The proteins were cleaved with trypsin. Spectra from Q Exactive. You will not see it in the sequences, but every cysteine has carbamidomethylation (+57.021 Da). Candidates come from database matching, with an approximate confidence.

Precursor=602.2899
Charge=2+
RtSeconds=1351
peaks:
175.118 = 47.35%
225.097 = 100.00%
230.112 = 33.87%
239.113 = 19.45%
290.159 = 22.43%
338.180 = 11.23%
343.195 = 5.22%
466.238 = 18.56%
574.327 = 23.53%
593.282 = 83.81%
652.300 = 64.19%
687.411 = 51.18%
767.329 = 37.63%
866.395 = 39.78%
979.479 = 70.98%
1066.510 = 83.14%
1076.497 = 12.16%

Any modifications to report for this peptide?
Yes. Modification(s): deamidation on Q7.

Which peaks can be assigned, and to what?
y1	175.118
b2	225.097
b3	338.180
y4	466.238
p-H2O²⁺	593.282
y6	652.300
y7	767.329
y8	866.395
y9	979.479
y10	1066.510

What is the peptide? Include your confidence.
HSLVDGQ[+0.9840]YGAR - firm

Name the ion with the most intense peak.
Peak at m/z 225.097, assigned b2: the first 2 residues (HS), charge 1+.

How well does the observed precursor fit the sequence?
m/z calculated: 602.2913. Resulting error: -2.3 ppm.

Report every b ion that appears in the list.
b2 and b3.